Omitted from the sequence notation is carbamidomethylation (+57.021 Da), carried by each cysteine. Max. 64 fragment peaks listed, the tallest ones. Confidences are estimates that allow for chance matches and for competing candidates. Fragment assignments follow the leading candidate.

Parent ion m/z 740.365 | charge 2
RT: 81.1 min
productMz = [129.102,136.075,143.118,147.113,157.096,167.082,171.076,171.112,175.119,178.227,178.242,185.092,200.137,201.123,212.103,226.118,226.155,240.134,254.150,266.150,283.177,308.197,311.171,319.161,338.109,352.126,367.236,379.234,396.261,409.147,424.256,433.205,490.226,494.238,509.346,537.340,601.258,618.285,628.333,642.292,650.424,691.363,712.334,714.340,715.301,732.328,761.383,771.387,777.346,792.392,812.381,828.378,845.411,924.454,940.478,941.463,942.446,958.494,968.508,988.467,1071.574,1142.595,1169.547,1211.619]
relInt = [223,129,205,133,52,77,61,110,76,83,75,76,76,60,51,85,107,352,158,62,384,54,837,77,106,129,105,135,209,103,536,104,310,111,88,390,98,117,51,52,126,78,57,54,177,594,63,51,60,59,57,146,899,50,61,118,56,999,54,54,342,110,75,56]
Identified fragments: 147.113 is y1 +K; 319.161 is y3 +GD; 433.205 is y4 +N; 490.226 is y5 +G; 618.285 is y6 +Q; 732.328 is y7 +N; 845.411 is y8 +L; 958.494 is y9 +L; 1071.574 is y10 +L; 171.112 is b2 +GI; 338.109 is b3 +S[Phospho]; 409.147 is b4 +A; 129.102 is y1-H2O; 601.258 is y6-NH3; 715.301 is y7-NH3; 828.378 is y8-NH3; 940.478 is y9-H2O; 941.463 is y9-NH3; 1211.619 is y12-H3PO4; 240.134 is b3-H3PO4; 311.171 is b4-H3PO4; 424.256 is b5-H3PO4; 537.340 is b6-H3PO4; 650.424 is b7-H3PO4; 143.118 is a2; 352.126 is int IS[Phospho]A
Peptide call: GIS[Phospho]ALLLNQGNGDK
Confidence in the match: 0.99
Runners-up: none close
Mods: phosphorylation on S3; Elemental formula: C59H103N18O24P; Theoretical neutral mass: 1478.7130 Da; Explained intensity: 69%; Backbone bonds with an ion: 11 of 13; Order not shown by the fragments: G1-I2, G12-D13

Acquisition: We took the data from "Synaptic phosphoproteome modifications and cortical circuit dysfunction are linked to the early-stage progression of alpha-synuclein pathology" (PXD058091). Sample source (organism): Mus musculus. Experimental condition: strain: C57; material: sensorimotor cortex homogenate; treatment: alpha-synuclein preformed fibrils; time: 3 months post-injection; extract: phosphopeptide enrichment (PolyMAC). The sample was digested using trypsin. Fragment spectra were generated by HCD and measured on Orbitrap Fusion Lumos.